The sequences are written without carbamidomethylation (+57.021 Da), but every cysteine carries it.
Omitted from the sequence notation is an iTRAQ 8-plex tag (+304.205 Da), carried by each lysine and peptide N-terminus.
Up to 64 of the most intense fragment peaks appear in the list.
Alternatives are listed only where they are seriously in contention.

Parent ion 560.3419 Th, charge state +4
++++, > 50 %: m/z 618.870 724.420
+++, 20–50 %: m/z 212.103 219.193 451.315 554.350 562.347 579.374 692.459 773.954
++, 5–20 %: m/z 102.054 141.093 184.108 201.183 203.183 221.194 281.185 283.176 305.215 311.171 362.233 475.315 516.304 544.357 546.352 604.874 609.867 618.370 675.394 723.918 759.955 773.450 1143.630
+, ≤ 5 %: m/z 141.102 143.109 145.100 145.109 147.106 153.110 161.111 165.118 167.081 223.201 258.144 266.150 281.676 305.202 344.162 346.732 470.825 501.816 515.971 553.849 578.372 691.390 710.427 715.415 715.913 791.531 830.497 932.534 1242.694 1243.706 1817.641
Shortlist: {"GLAEKEPNVIQK": "confident"}
Formula: C79[13C]21H172N25[15N]3O28 | Calculated monoisotopic mass: 2237.3511 Da | Error: -5.6 ppm | Cleavages seen: 10 of 11 | Neutral mass: 2237.338 Da | Stretches of unproven order: P7-N8
Peak identities:
| m/z | ion |
|---|---|
| 618.870 | b6²⁺ |
| 724.420 | b8²⁺ |
| 579.374 | y2 |
| 773.954 | b9²⁺ |
| 451.315 | y1 |
| 562.347 | y2-NH3 |
| 554.350 | b5²⁺ |
| 212.103 | int(PN) |
| 692.459 | y3 |
| 475.315 | b2 |
| 546.352 | b3 |
| 311.171 | int(PNV) |
| 102.054 | Imm-E |
| 305.215 | intact tag |
| 773.450 | int(KEPN) |
| 184.108 | int(PN-CO) |
| 675.394 | b4 |
| 362.233 | b1 |
| 609.867 | b6-H2O²⁺ |
| 715.913 | b8-NH3²⁺ |
| 715.415 | b8-H2O²⁺ |
| 691.390 | int(EKE) |
| 791.531 | y4 |
| 501.816 | y6²⁺ |
| 281.676 | y2-NH3²⁺ |
| 346.732 | y3²⁺ |
| 830.497 | b10²⁺ |

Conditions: Origin (species): Phaeodactylum tricornutum. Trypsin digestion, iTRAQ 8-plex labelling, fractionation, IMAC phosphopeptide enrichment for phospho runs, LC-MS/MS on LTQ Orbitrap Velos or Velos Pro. Instrument used: LTQ Orbitrap Velos.